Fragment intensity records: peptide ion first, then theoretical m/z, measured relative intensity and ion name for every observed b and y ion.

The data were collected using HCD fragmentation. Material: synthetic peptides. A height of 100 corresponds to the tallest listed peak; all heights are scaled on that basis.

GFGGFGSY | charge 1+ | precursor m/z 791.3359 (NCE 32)
(182.0812, 53)(y1+) (205.0972, 71)(b2+)
(262.1186, 51)(b3+) (269.1132, 51)(y2+)
(319.1401, 100)(b4+) (326.1347, 20)(y3+)
(466.2085, 11)(b5+) (473.2031, 20)(y4+)
(587.2460, 8)(y6+) (610.2620, 9)(b7+)

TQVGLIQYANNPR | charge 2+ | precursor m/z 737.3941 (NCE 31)
(175.1190, 3)(y1+) (230.1135, 100)(b2+)
(272.1717, 18)(y2+) (329.1819, 14)(b3+)
(386.2146, 17)(y3+) (499.2875, 14)(b5+)
(500.2576, 10)(y4+) (571.2947, 24)(y5+)
(612.3715, 5)(b6+) (622.8409, 3)(y11++)
(734.3580, 46)(y6+) (862.4166, 96)(y7+)
(975.5007, 71)(y8+) (1088.5847, 17)(y9+)
(1145.6062, 88)(y10+) (1244.6746, 59)(y11+)

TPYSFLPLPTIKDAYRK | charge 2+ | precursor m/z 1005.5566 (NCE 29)
(199.1077, 5)(b2+) (362.1711, 5)(b3+)
(449.2031, 7)(b4+) (537.3143, 12)(y4+)
(546.3140, 2)(y9++) (596.2715, 14)(b5+)
(651.3824, 12)(y11++) (652.3413, 2)(y5+)
(707.9245, 7)(y12++) (709.3555, 26)(b6+)
(780.4363, 2)(y6+) (781.4587, 2)(y13++)
(824.9747, 7)(y14++) (906.5063, 7)(y15++)
(919.4924, 5)(b8+) (932.5038, 5)(b16++)
(955.0327, 7)(y16++) (1091.6207, 21)(y9+)
(1204.7048, 5)(y10+) (1301.7576, 100)(y11+)
(1414.8417, 12)(y12+) (1561.9100, 5)(y13+)
(1648.9421, 2)(y14+)

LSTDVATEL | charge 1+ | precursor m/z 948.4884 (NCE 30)
(201.1234, 27)(b2+) (261.1445, 12)(y2+)
(302.1711, 7)(b3+) (362.1922, 11)(y3+)
(417.1980, 100)(b4+) (433.2293, 4)(y4+)
(516.2664, 41)(b5+) (587.3035, 21)(b6+)
(688.3512, 8)(b7+) (817.3938, 9)(b8+)

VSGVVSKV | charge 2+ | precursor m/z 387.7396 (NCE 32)
(118.0863, 32)(y1+) (187.1077, 64)(b2+)
(244.1292, 83)(b3+) (246.1812, 71)(y2+)
(266.1787, 2)(y5++) (333.2133, 100)(y3+)
(343.1976, 41)(b4+) (432.2816, 59)(y4+)
(442.2660, 2)(b5+) (531.3501, 8)(y5+)
(588.3715, 47)(y6+) (657.3930, 12)(b7+)
(675.4036, 84)(y7+)

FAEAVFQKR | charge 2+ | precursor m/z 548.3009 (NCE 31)
(175.1190, 23)(y1+) (219.1128, 94)(b2+)
(289.6741, 4)(y4++) (303.2139, 10)(y2+)
(339.2083, 7)(y5++) (348.1554, 44)(b3+)
(374.7269, 19)(y6++) (419.1925, 34)(b4+)
(431.2725, 18)(y3+) (439.2481, 54)(y7++)
(474.7667, 65)(y8++) (518.2609, 8)(b5+)
(578.3409, 100)(y4+) (665.3293, 1)(b6+)
(677.4093, 66)(y5+) (748.4464, 86)(y6+)
(877.4890, 99)(y7+) (948.5261, 26)(y8+)

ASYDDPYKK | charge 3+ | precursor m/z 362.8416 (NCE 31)
(147.1128, 14)(y1+) (159.0764, 13)(b2+)
(268.1656, 18)(y4++) (275.2078, 34)(y2+)
(322.1397, 1)(b3+) (325.6790, 3)(y5++)
(383.1925, 3)(y6++) (438.2711, 17)(y3+)
(464.7242, 6)(y7++) (508.2402, 1)(y8++)
(535.3239, 100)(y4+) (650.3508, 16)(y5+)
(765.3777, 41)(y6+) (928.4411, 3)(y7+)

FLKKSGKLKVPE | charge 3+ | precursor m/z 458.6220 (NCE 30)
(148.0604, 4)(y1+) (245.1132, 100)(y2+)
(261.1598, 7)(b2+) (344.1816, 6)(y3+)
(395.2527, 7)(b7++) (429.2582, 2)(y8++)
(451.7947, 2)(b8++) (472.2766, 2)(y4+)
(493.3057, 9)(y9++) (515.8422, 8)(b9++)
(517.3497, 1)(b4+) (557.3531, 45)(y10++)
(565.3764, 35)(b10++) (585.3607, 4)(y5+)
(613.9028, 23)(b11++) (789.4981, 1)(b7+)
(857.5091, 3)(y8+) (902.5822, 1)(b8+)
(985.6041, 2)(y9+)

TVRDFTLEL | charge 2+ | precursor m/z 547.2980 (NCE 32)
(132.1019, 42)(y1+) (261.1445, 12)(y2+)
(357.2245, 6)(b3+) (360.6874, 6)(b6++)
(619.3198, 8)(b5+) (720.3675, 75)(b6+)
(833.4516, 100)(b7+) (893.4727, 8)(y7+)
(962.4942, 84)(b8+)